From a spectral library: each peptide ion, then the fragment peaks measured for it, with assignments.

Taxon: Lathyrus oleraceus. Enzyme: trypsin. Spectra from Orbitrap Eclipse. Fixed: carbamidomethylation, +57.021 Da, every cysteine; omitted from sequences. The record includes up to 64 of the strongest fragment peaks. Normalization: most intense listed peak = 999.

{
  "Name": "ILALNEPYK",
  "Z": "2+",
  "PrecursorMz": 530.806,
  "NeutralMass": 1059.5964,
  "peak_list": {"187.144": 999,"846.432": 732,"834.437": [622, "y7"],"733.348": 475,"86.096": [460, "immonium L/I"],"199.181": [385, "a2"],"618.322": 334,"414.272": 282,"215.139": 270,"407.230": [246, "y3"],"505.238": 183,"390.210": 178,"129.102": [178, "y1-H2O"],"681.431": 165,"227.176": [141, "b2"],"947.517": [132, "y8"],"763.401": [119, "y6"],"157.061": 118,"204.134": 93,"609.263": 88,"175.071": 84,"203.066": 74,"650.317": [69, "y5"],"147.113": [66, "y1"],"708.325": 61,"84.081": [61, "immonium K-NH3"],"694.879": 57,"115.050": 57,"120.081": 55,"780.499": 52,"136.075": [50, "immonium Y"],"175.119": 48,"811.326": 47,"110.071": 46,"268.166": 44,"130.086": [43, "y1-NH3"],"536.276": [40, "y4"],"510.195": 40,"298.213": [38, "b3"],"157.133": 38,"131.081": 38,"341.219": 38,"101.071": 38,"201.123": 38,"229.119": 36,"712.253": 36,"603.288": 32,"84.044": [32, "immonium E-H2O"],"823.360": 32,"396.262": 32,"143.118": 31,"591.206": 31,"518.262": [31, "y4-H2O"],"581.270": 30,"879.562": 27,"443.254": 27,"244.094": 27,"752.396": 26,"717.782": 26,"310.177": [25, "y2"],"482.202": 25,"975.491": 25,"183.151": 24,"793.319": 24}
}
Est. probability: 0.99

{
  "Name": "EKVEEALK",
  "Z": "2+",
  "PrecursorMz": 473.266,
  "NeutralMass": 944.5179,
  "peak_list": {"129.102": [999, "y1-H2O"],"688.388": [677, "y6"],"464.262": [536, "prec-H2O(2+)"],"240.134": [461, "b2-H2O"],"589.319": [377, "y5"],"84.081": [353, "immonium K-NH3"],"147.113": [336, "y1"],"130.086": [245, "y1-NH3"],"460.277": [162, "y4"],"331.234": [151, "y3"],"408.746": [146, "y7(2+)"],"339.203": [138, "b3-H2O"],"86.096": [135, "immonium L/I"],"145.097": 132,"260.197": [132, "y2"],"222.124": 115,"429.199": [113, "internal VEEA"],"175.119": 99,"737.365": 91,"330.130": [85, "internal EEA"],"321.192": 77,"668.324": [66, "b6-H2O"],"571.311": [65, "y5-H2O"],"261.156": 65,"229.118": [64, "internal VE"],"358.162": [56, "internal VEE"],"357.214": [56, "b3"],"84.044": [56, "immonium E-H2O"],"455.257": 55,"400.232": [54, "y7-NH3(2+)"],"442.266": [45, "y4-H2O"],"272.180": 43,"271.177": 42,"456.301": 42,"258.145": [39, "b2"],"443.214": [39, "internal EEAL"],"468.245": [39, "b4-H2O"],"755.376": 38,"597.289": [38, "b5-H2O"],"351.166": 36,"312.120": [36, "internal EEA-H2O"],"542.283": 33,"173.092": 32,"311.208": 32,"244.165": 30,"195.113": 28,"262.140": 28,"698.370": 28,"736.367": 28,"223.107": 27,"102.055": [27, "a1"],"259.093": [27, "internal EE"],"781.410": [26, "b7-H2O"],"157.133": 26,"686.340": [26, "b6"],"101.071": 25,"808.407": 23,"136.076": 22,"256.167": 22,"139.086": 22,"242.187": [22, "y2-H2O"],"450.236": 22,"670.378": [21, "y6-H2O"],"753.411": 20}
}
Est. probability: 0.99

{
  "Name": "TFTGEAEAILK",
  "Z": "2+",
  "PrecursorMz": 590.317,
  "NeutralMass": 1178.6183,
  "peak_list": {"221.129": [999, "a2"],"931.509": [623, "y9"],"830.462": [281, "y8"],"249.124": [185, "b2"],"644.399": [124, "y6"],"581.313": [107, "prec-H2O(2+)"],"120.081": [102, "immonium F"],"672.321": 77,"559.237": 77,"773.440": [73, "y7"],"260.197": [73, "y2"],"530.789": [67, "y10-H2O(2+)"],"444.319": [63, "y4"],"147.113": [54, "y1"],"573.361": [42, "y5"],"373.282": [38, "y3"],"541.227": 37,"457.255": [36, "y9-H2O(2+)"],"571.272": 32,"176.107": 31,"941.491": 30,"913.498": [30, "y9-H2O"],"458.190": 30,"288.122": [29, "internal TGE"],"350.172": [29, "b3"],"129.102": [28, "y1-H2O"],"177.102": 28,"130.086": [26, "y1-NH3"],"159.076": [26, "internal TG"],"902.422": [26, "b9-H2O"],"654.311": 25,"789.343": [23, "b8-H2O"],"272.124": [23, "internal AEA"],"101.071": 23,"871.451": 20,"86.096": [20, "immonium L/I"],"136.075": 20,"470.190": 19,"488.200": 19,"550.785": 18,"499.760": 18,"359.156": [18, "internal TGEA"],"385.210": [17, "internal AEAI"],"785.402": 16,"201.087": [16, "internal EA"],"466.260": [16, "y9(2+)"],"84.044": [15, "immonium E-H2O"],"436.232": 14,"627.296": 14,"84.081": [13, "immonium K-NH3"],"181.521": 13,"258.109": [13, "internal GEA"],"185.165": 13,"242.186": [12, "y2-H2O"],"304.165": 12,"210.161": 12,"684.357": 11,"518.228": [11, "b5-H2O"],"158.096": 11,"306.144": [10, "internal FTG"]}
}
Est. probability: 0.99

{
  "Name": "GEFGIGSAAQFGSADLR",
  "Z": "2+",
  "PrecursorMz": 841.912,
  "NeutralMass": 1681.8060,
  "peak_list": {"1180.579": 999,"1179.578": [539, "y12"],"288.203": [464, "y2"],"965.490": 347,"1123.554": 244,"964.486": [239, "y9"],"391.162": [233, "b4"],"711.385": 225,"120.081": [206, "immonium F"],"765.388": [202, "y7"],"618.320": [196, "y6"],"1036.523": [177, "y10 isotope"],"894.450": [167, "y8 isotope"],"893.449": [151, "y8"],"1035.525": [142, "y10"],"1350.687": 139,"1122.558": [131, "y11"],"476.252": 119,"1293.651": 98,"1162.564": 97,"175.119": [96, "y1"],"824.414": 96,"581.331": 95,"833.412": 93,"745.373": 74,"671.828": 72,"1261.683": 69,"183.149": 67,"470.228": 65,"334.140": [64, "b3"],"129.102": 63,"631.854": 61,"187.072": [61, "b2"],"363.167": [61, "a4"],"147.113": 60,"744.389": 60,"181.521": 59,"714.336": 58,"255.136": 54,"877.429": 53,"460.240": 49,"1105.549": 49,"681.374": 49,"533.271": 48,"159.076": [48, "a2"],"1349.694": [47, "y14"],"1055.483": 47,"227.103": 46,"459.229": 44,"631.366": 44,"402.202": 43,"875.422": 43,"228.136": [43, "internal GIG"],"1165.619": 42,"244.166": 42,"157.097": 40,"612.299": 39,"1164.610": 38,"696.317": 38,"173.128": 38,"458.236": 38,"185.092": 38,"201.123": 38,"874.418": 38}
}
Est. probability: 0.99